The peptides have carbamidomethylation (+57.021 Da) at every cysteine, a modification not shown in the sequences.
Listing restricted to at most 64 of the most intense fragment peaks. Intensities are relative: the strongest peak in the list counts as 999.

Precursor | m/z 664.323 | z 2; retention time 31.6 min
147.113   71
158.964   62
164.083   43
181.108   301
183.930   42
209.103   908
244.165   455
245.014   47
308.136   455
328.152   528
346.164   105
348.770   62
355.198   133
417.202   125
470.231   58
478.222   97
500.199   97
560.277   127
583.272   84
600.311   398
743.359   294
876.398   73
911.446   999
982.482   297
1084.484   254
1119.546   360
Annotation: 147.113 is y1 +K, 244.165 is y2 +P, 743.359 is y7, 911.446 is y9 +PA, 982.482 is y10 +A, 1119.546 is y11 +H, 560.277 is y11++, 209.103 is b2 +HA, 346.164 is b3 +H, 417.202 is b4 +A, 478.222 is b10++, 1084.484 is b11 +E, 355.198 is y3-H2O, 470.231 is y4-H2O, 328.152 is b3-H2O, 181.108 is a2, 500.199 is int. PSADE
Best hit: HAHAPAPSADEPK (confidence 0.99)
Modified residues: none
Elemental formula: C57H86N18O19
Observed mass: 1326.631 Da

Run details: Recorded for this sample: organism: Bdellovibrio bacteriovorus; material: cells; extract: whole cell extract; method: Q Exactive, HCD, 120 min gradient. The protease here was trypsin. Ion dissociation was performed by HCD.